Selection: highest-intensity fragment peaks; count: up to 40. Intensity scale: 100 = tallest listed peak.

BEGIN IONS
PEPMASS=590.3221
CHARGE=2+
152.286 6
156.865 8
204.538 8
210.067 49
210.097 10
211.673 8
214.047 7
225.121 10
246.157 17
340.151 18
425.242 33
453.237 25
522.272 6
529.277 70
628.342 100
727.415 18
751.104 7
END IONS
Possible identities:
1. (-17.03)-QIDLVVGPEAR [very strong]
Modifications: cyclisation to pyroglutamate on the N-terminus
Chemical formula: C52H86N14O17
Monoisotopic mass: 1178.6295 Da
Error: +0.1 ppm
Intensity explained: 73%
Backbone bonds with an ion: 6 of 10
Source protein: Adenine phosphoribosyltransferase (apt, O34443)
Residues: 48-58
Residues whose order the peaks leave open: Q1-I2, G7-E9, A10-R11
Explained peaks:
628.342	y6+
529.277	y5+
425.242	a4+
453.237	b4+
727.415	y7+
340.151	b3+
246.157	y2+
225.121	b2+

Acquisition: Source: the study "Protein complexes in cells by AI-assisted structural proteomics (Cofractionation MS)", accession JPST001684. Derived from Bacillus subtilis subsp. subtilis str. 168. Recorded for this sample: strain: 168. Digestion protease: trypsin. MS instrument: Q Exactive.